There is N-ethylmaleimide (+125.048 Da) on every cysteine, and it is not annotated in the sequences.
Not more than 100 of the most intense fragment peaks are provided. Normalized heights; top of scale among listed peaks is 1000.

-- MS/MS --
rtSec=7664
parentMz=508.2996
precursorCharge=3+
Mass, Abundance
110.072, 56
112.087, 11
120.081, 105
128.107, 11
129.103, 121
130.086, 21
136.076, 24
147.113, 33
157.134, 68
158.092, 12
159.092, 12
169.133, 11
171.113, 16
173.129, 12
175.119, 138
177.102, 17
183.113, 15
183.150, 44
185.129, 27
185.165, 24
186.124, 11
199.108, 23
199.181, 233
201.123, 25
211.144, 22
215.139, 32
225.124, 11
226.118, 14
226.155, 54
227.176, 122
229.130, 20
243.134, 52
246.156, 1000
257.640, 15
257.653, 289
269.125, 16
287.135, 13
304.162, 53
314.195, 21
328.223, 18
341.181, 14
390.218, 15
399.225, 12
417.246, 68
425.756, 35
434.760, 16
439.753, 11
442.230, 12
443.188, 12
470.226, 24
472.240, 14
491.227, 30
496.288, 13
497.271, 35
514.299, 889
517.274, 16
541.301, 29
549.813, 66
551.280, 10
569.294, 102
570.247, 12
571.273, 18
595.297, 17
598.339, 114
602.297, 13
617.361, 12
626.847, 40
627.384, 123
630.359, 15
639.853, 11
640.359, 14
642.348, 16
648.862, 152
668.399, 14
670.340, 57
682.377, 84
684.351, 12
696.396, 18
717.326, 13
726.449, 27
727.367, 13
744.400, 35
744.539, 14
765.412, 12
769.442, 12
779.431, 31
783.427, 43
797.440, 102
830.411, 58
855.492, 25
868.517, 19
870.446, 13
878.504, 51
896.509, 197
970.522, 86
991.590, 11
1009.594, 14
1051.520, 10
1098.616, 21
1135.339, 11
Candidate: LLTPKDEVLPIER
Confidence in the match: confident
Modifications: none; Chemical formula: C69H119N17O21; Calculated mass: 1521.8766 Da; Error: +0.2 ppm; Source protein: Muscle-specific protein 300 kDa, isoform G (Msp300, M9MRJ4); Location: 5126-5138; Organism: Drosophila melanogaster; Observed mass: 1521.877 Da; Order not shown by the fragments: none
Fragment annotation:
ion	m/z
y_1 +R	175.119
y_2 +E	304.162
y_3 +I	417.246
y_4 +P	514.299
y_4(2+)	257.653
y_5 +L	627.384
y_5(2+)	314.195
y_6 +V	726.449
y_7 +E	855.492
y_8 +D	970.522
y_9 +K	1098.616
y_9(2+)	549.813
y_10(2+) +P	598.339
y_11(2+) +T	648.862
b_2 +LL	227.176
b_3 +T	328.223
b_6 +PKD	668.399
b_7 +E	797.440
b_7(2+)	399.225
b_8 +V	896.509
b_9 +L	1009.594
y_1-17	158.092
y_2-17	287.135
y_4-18	496.288
y_4-17	497.271
y_9-17(2+)	541.301
y_11-18(2+)	639.853
y_12-18(2+)	696.396
b_7-18	779.431
b_7-18(2+)	390.218
b_8-18	878.504
b_8-18(2+)	439.753
b_9-18	991.590
a_2	199.181
a_7	769.442
a_8	868.517
internal-TP-28	171.113
internal-LP-28	183.150
internal-TP	199.108
internal-LP	211.144
internal-LT	215.139
internal-IE-18	225.124
internal-PK	226.155
internal-IE	243.134
internal-PKD	341.181
internal-TPKD	442.230
internal-PKDE	470.226
internal-KDEV	472.240
internal-PKDEV	569.294
internal-PKDEVL	682.377
immonium R-17	112.087
y_11-18(2+) isotope	640.359

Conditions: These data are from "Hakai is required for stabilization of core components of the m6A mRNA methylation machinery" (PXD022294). Organism: Drosophila melanogaster. Sample details: strain: S2R+; material: cells; genotype: control knockdown (lacZ dsRNA). Enzyme used for proteolysis: trypsin. Spectra from Q Exactive Plus, fragmentation method HCD.